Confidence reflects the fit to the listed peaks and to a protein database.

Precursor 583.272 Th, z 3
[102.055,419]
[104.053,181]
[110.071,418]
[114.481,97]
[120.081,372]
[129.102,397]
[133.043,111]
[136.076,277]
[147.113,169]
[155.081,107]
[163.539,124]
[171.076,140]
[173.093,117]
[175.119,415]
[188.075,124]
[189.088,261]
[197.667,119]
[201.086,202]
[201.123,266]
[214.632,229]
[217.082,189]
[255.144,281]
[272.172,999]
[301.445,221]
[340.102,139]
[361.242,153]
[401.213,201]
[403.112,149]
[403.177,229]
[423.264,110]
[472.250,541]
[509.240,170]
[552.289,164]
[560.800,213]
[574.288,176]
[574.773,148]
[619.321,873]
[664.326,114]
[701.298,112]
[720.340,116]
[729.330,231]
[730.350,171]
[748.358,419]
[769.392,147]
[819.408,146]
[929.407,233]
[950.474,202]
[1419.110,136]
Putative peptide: VSHQGYGAEAEFAEPR - secure
Molecular formula: C76H110N22O26
Monoisotopic mass: 1746.7962 Da
Explained intensity: 56%
Backbone bonds with an ion: 9 of 15
Residues the ladder does not order: V1-G5, Y6-G7, A8-E9
Fragment assignments: {"175.119": "y_1", "272.172": "y_2", "401.213": "y_3", "472.250": "y_4", "619.321": "y_5", "748.358": "y_6", "819.408": "y_7", "509.240": "b_5", "729.330": "b_7", "929.407": "b_9", "255.144": "y_2-NH3", "730.350": "y_6-H2O", "173.093": "internal AE-CO", "201.086": "internal AE", "102.055": "imm(E)", "110.071": "imm(H)", "120.081": "imm(F)", "136.076": "imm(Y)"}

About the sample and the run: Origin (species): Sus scrofa domesticus. The sample was digested using trypsin. Fragmentation: HCD; instrument: Q Exactive HF.